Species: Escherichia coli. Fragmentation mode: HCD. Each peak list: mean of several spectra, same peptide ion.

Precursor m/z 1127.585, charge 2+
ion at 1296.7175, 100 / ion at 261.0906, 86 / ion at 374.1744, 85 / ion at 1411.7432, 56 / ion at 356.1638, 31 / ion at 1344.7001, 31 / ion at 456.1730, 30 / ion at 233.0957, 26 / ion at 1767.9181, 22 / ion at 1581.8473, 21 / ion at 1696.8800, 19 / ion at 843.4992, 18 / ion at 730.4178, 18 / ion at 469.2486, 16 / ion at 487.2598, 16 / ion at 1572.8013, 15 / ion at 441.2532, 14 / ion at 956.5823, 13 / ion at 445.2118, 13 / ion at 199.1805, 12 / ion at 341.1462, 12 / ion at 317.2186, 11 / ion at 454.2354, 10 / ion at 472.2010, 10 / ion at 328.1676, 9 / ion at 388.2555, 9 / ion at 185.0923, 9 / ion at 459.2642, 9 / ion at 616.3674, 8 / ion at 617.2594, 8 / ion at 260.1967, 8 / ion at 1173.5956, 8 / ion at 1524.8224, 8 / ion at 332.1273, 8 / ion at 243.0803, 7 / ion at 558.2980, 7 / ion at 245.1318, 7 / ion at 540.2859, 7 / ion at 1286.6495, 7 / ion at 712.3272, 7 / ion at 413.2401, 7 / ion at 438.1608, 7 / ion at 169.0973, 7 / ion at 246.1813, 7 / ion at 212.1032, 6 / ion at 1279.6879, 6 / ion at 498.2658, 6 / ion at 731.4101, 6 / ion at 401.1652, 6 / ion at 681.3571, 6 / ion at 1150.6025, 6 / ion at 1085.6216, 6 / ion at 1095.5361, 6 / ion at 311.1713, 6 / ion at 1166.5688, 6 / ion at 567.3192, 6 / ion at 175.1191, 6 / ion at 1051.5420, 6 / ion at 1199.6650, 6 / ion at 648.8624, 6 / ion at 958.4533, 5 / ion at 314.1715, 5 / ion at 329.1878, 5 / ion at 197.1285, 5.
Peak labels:
212.1032 → internal PN
233.0957 → a2
243.0803 → b2-H2O
245.1318 → internal ML
246.1813 → y2
261.0906 → b2
317.2186 → y3
341.1462 → internal PNE
356.1638 → b3-H2O
374.1744 → b3
388.2555 → y4
401.1652 → internal DGID
413.2401 → internal LIAD
454.2354 → internal PNEL
456.1730 → internal DPNE
459.2642 → a4
469.2486 → b4-H2O
487.2598 → b4
540.2859 → b5-H2O
558.2980 → b5
567.3192 → internal PNELL
616.3674 → y6
648.8624 → y12 2+
681.3571 → internal PNELLN
843.4992 → y8
956.5823 → y9
958.4533 → b9
1085.6216 → y10
1199.6650 → y11
1279.6879 → y12-NH3
1296.7175 → y12
1411.7432 → y13
1581.8473 → y15
1696.8800 → y16
1767.9181 → y17
Candidates, best first: {"EMLIADGIDPNELLNS[+27.9949]LAAVK": "99%"}
Mods: formylation on S16 | Elemental formula: C98H164N24O34S | Theoretical neutral mass: 2253.1562 Da | Bond coverage: 15 of 20 | Protein match: DNA-binding protein H-NS (hns, P0ACF8) | Organism: Escherichia coli | Order taken from the database: E1-M2, G7-I8, L14-N15, S16-L17, V20-K21